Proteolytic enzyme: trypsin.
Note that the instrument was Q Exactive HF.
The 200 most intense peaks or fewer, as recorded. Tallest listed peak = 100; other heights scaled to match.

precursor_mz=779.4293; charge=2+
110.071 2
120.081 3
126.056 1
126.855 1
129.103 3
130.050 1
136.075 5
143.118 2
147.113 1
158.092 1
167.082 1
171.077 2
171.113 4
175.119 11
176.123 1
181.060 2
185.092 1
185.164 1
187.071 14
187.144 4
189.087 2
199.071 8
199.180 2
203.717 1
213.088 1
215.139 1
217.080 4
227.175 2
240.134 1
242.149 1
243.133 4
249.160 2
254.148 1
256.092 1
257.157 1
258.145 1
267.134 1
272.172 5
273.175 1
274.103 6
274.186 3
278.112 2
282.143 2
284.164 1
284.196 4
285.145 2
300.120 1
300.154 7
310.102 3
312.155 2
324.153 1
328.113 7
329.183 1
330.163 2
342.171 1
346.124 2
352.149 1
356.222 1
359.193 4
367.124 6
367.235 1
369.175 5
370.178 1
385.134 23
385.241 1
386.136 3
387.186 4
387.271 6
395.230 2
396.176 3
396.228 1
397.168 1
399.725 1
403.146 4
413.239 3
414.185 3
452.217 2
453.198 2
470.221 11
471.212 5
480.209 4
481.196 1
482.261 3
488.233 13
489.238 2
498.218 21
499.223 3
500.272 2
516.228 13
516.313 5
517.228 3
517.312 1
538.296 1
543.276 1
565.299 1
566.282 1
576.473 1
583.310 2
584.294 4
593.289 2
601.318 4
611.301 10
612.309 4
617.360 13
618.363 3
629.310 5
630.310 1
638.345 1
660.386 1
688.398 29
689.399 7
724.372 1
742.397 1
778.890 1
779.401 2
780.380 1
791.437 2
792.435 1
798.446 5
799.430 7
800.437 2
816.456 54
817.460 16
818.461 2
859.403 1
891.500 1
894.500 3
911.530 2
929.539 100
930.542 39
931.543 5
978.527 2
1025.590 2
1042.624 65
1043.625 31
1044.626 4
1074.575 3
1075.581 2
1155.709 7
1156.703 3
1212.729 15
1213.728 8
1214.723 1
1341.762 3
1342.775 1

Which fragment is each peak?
[(175.119, "y1 +R"), (274.186, "y2 +V"), (387.271, "y3 +L"), (516.313, "y4 +E"), (617.360, "y5 +T"), (688.398, "y6 +A"), (816.456, "y7 +Q"), (929.539, "y8 +I"), (1042.624, "y9 +I"), (1155.709, "y10 +L"), (1212.729, "y11 +G"), (1341.762, "y12 +E"), (217.080, "b2 +ES"), (346.124, "b3 +E"), (403.146, "b4 +G"), (516.228, "b5 +L"), (629.310, "b6 +I"), (742.397, "b7 +I"), (158.092, "y1-NH3"), (257.157, "y2-NH3"), (798.446, "y7-H2O"), (799.430, "y7-NH3"), (399.725, "y7-H2O^2"), (911.530, "y8-H2O"), (1025.590, "y9-NH3"), (199.071, "b2-H2O"), (328.113, "b3-H2O"), (385.134, "b4-H2O"), (498.218, "b5-H2O"), (611.301, "b6-H2O"), (189.087, "a2"), (488.233, "a5"), (601.318, "a6"), (143.118, "internal-GL-CO"), (171.113, "internal-GL"), (187.071, "internal-EG"), (199.180, "internal-LI-CO"), (215.139, "internal-EL-CO"), (227.175, "internal-LI"), (242.149, "internal-IQ"), (243.133, "internal-EL"), (256.092, "internal-SEG-H2O"), (274.103, "internal-SEG"), (282.143, "internal-EGL-H2O"), (284.196, "internal-GLI"), (300.154, "internal-EGL"), (387.186, "internal-SEGL"), (413.239, "internal-EGLI"), (176.123, "y1 isotope"), (386.136, "b4-H2O isotope"), (489.238, "a5 isotope"), (499.223, "b5-H2O isotope"), (517.228, "b5 isotope"), (517.312, "y4 isotope"), (612.309, "b6-H2O isotope"), (618.363, "y5 isotope"), (630.310, "b6 isotope"), (689.399, "y6 isotope"), (800.437, "y7-NH3 isotope"), (817.460, "y7 isotope"), (818.461, "y7 2nd isotope"), (930.542, "y8 isotope"), (931.543, "y8 2nd isotope"), (1043.625, "y9 isotope"), (1044.626, "y9 2nd isotope"), (1156.703, "y10 isotope"), (1213.728, "y11 isotope"), (1214.723, "y11 2nd isotope"), (1342.775, "y12 isotope")]

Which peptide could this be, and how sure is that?
ESEGLIIQATELVR - 99%